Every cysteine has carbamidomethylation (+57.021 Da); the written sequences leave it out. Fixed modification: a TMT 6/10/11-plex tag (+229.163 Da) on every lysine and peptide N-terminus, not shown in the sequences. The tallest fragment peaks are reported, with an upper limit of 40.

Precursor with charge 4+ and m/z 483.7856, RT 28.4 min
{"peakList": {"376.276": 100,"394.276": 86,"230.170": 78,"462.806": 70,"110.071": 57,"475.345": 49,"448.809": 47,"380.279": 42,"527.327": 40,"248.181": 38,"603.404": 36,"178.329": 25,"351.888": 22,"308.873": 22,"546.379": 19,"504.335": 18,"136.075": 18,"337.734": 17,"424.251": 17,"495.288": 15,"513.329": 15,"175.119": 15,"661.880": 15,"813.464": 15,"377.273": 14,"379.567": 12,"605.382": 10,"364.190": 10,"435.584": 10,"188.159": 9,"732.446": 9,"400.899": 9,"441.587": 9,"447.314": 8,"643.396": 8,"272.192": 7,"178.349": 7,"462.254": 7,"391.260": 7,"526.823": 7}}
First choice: SKLHEM[Oxidation]EGAVK (99%)
Mods: oxidation on M6
Molecular formula: C76[13C]12H149N18[15N]3O24S
Calculated monoisotopic mass: 1931.1119 Da
Error: +0.7 ppm
Intensity explained: 60%
Cleavages seen: 9 of 10
Precursor neutral mass: 1931.113 Da
Order not shown by the fragments: S1-K2
Peak annotations: 110.071 H immonium, 230.170 whole tag, 308.873 b4³⁺, 337.734 b2²⁺, 351.888 b5³⁺, 376.276 y1, 394.276 b3²⁺, 400.899 b6³⁺, 462.806 b4²⁺, 475.345 y2, 527.327 b5²⁺, 546.379 y3, 603.404 y4, 732.446 y5

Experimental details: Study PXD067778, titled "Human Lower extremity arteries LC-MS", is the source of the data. The material is from Homo sapiens. Recorded for this sample: material: lower extremity artery. Peptides were generated by digestion with trypsin. Fragmentation by HCD; spectra measured on TripleTOF 5600.